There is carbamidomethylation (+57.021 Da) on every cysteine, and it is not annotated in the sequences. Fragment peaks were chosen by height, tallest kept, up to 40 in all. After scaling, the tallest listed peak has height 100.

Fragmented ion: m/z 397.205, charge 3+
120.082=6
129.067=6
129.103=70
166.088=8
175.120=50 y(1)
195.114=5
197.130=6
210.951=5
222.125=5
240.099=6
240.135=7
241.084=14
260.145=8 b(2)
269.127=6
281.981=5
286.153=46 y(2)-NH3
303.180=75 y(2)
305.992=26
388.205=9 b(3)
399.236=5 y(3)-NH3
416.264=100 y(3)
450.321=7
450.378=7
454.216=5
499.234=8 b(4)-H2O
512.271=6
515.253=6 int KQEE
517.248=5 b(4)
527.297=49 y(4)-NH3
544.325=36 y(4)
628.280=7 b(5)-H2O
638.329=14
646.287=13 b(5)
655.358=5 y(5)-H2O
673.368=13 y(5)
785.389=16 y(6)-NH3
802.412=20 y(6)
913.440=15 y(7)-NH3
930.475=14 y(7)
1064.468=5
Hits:
1. MKQEEQLQR, 99%
Modifications: none; Intensity explained: 69%; Backbone bonds with an ion: 7 of 8; Protein: Galactosylgalactosylxylosylprotein 3-beta-glucuronosyltransferase 3 (B3GAT3, O94766); Residues: 316-324; Taxon: Homo sapiens; Observed mass: 1188.593 Da; Order not fixed by the main ion series: M1-K2

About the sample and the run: The biological material was derived from Homo sapiens. Cleavage enzyme: trypsin. Ions fragmented via HCD.